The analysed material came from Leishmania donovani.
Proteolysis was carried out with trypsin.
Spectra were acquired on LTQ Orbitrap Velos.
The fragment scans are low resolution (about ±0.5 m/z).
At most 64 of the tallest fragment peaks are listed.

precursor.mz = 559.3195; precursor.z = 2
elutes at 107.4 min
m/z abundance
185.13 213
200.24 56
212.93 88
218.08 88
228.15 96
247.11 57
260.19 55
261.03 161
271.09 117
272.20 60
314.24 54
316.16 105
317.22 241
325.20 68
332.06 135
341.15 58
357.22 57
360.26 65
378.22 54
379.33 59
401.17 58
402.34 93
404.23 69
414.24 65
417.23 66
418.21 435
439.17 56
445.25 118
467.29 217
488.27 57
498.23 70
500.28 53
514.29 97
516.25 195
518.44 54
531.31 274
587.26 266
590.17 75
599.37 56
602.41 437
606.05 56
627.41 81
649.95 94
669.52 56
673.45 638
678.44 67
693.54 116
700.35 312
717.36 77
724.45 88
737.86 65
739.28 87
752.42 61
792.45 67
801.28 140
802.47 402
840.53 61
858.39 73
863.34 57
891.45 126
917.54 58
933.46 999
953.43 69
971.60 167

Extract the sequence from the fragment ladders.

The precursor at m/z 559.3195 with charge 2+ has a neutral mass of 1116.624 Da.

y ions read from the C-terminal end; the starting point is water plus a proton (19.018):
y2 218.08: +199.06 = tentatively A + K/Q, order unknown
y3 317.22: +99.14 = V
y4 418.21: +100.99 = T
y5 531.31: +113.10 = L/I
y6 602.41: +71.10 = A
y7 673.45: +71.04 = A
y8 802.47: +129.02 = E
y9 933.46: +130.99 = M
The last y ion falls 184.17 short of MH+, which corresponds to tentatively A + L/I, or P + S, order unknown

Reading from the N-terminal end, the b series starts at a proton (1.007):
b2 185.13: +184.12 = tentatively A + L/I, or P + S, order unknown
b3 316.16: +131.03 = M
b4 445.25: +129.09 = E
b5 516.25: +71.00 = A
b6 587.26: +71.01 = A
b7 700.35: +113.09 = L/I
b8 801.28: +100.93 = T
b10 971.60: +170.32 = tentatively A + V, or G + L/I, order unknown
Going from the last b ion to the whole peptide (MH+ minus water): 128.02 = K/Q

b 971.60 plus y 218.08 differs from the neutral mass plus two protons by 71.04 = A

The steps fix (184.12 Da)MEAALTVA(K/Q), where a mass stands for residues that they leave open. Mass does not tell L from I, so L stands for either.

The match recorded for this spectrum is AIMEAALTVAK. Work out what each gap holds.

184.12: AI, 184.121 by calculation
Total: 1116.621 Da calculated, 1116.624 Da from the precursor.

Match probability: 0.99
Peak labels:
185.13  b2
218.08  y2
316.16  b3
317.22  y3
417.23  a4
418.21  y4
445.25  b4
467.29  y9^2
488.27  a5
498.23  b5-H2O
514.29  y5-NH3
516.25  b5
531.31  y5
587.26  b6
602.41  y6
673.45  y7
700.35  b7
801.28  b8
802.47  y8
933.46  y9
953.43  b10-H2O
971.60  b10